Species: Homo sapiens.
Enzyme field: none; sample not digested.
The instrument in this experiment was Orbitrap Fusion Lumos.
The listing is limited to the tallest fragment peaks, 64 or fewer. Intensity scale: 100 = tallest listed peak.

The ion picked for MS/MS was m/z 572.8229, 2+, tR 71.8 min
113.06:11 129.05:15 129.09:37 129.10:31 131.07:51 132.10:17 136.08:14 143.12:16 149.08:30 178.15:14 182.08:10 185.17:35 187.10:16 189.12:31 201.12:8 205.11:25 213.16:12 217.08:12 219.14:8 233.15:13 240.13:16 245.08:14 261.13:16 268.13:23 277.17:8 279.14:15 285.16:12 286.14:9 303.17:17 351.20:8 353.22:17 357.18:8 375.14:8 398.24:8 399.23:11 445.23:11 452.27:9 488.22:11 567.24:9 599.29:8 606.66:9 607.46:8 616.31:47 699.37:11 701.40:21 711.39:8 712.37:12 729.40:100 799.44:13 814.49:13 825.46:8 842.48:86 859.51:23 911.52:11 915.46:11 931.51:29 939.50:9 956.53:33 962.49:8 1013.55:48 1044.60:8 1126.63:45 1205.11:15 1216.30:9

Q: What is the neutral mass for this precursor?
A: (m/z − 1.00728) × 2 = 1143.631 Da.

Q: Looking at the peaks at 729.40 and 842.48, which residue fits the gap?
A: Observed difference: 113.08. Matching residue: leucine or isoleucine (L/I). Residue mass: 113.08.

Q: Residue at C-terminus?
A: Residue: leucine or isoleucine (L/I).

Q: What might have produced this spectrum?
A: KLMNEILNGI
Probability: 0.99

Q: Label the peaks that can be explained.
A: y1 = 132.10 | y2 = 189.12 | y3-H2O = 285.16 | y3-NH3 = 286.14 | y3 = 303.17 | int. NEI = 357.18 | int. MNE = 375.14 | y4-H2O = 398.24 | y4-NH3 = 399.23 | int. LMNE = 488.22 | b5-NH3 = 599.29 | b5 = 616.31 | a6 = 701.40 | b6-H2O = 711.39 | b6-NH3 = 712.37 | b6 = 729.40 | a7 = 814.49 | b7-NH3 = 825.46 | b7 = 842.48 | b8-NH3 = 939.50 | b8 = 956.53 | b9 = 1013.55

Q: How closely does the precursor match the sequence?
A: That is an error of -0.8 ppm, since the calculated m/z is 572.8234.

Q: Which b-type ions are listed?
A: b5, b6, b7, b8 and b9.